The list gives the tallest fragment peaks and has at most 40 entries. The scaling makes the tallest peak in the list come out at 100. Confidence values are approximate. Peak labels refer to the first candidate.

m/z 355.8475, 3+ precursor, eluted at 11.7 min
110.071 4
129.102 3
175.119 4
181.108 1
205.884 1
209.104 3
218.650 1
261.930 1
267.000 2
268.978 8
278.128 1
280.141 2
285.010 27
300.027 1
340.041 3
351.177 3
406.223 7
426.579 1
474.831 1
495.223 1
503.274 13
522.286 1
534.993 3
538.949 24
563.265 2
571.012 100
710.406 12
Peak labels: 175.119 [y1] | 278.128 [y2] | 406.223 [y3] | 503.274 [y4] | 209.104 [b2] | 280.141 [b3] | 351.177 [b4] | 563.265 [b6] | 181.108 [a2] | 110.071 [H immonium]
Leading candidate: HAAAPDPKCR 99%
PTMs: none
Source protein: E3 ubiquitin-protein ligase RNF19B (RNF19B, Q6ZMZ0)
Taxon: Homo sapiens
Residues whose order the peaks leave open: H1-A2, P5-D6

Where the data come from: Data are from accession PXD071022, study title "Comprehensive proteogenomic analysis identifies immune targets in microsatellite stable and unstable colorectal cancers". The biological source of the sample is Homo sapiens. Sample conditions: material: primary tumor tissue (colon); clinical group: colorectal adenocarcinoma; extract: HLA class I peptides (W6/32 immunoprecipitation). Protease treatment was omitted before the peptides were measured. The peptides were measured on Orbitrap Ascend.